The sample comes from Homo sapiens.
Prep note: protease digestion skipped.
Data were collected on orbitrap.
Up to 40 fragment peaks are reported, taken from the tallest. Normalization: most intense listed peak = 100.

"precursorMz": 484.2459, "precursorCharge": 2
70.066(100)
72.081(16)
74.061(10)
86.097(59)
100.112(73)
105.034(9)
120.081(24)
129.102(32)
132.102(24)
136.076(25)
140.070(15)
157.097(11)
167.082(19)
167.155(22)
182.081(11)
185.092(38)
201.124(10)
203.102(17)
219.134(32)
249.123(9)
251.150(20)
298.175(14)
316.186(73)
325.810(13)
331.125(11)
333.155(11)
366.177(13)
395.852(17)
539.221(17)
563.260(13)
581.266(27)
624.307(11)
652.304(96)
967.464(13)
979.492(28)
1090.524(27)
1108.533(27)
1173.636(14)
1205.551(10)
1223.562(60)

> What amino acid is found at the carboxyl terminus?
L/I (leucine or isoleucine).

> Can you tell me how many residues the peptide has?
Number of residues: 9.

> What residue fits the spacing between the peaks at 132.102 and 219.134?
The residue matching the gap of 87.032 is serine (S), residue mass 87.032.

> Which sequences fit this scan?
IHDSQAPSL
Probability: 0.99

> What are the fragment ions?
70.066 imm P; 86.097 imm L/I; 132.102 y(1)+; 157.097 int PS-CO; 167.082 int PS-H2O; 185.092 int PS; 201.124 y(2)-H2O+; 219.134 y(2)+; 251.150 b(2)+; 298.175 y(3)-H2O+; 316.186 y(3)+; 331.125 int DSQ; 366.177 b(3)+; 563.260 b(5)-H2O+; 581.266 b(5)+; 624.307 a(6)+; 652.304 b(6)+

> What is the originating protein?
Two pore channel protein 1 (TPCN1, Q9ULQ1), residues 44 to 52.

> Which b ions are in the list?
b2, b3, b5 and b6.

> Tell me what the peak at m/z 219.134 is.
Identity of m/z 219.134: y(2)+ - the last 2 residues (SL), charge 1+.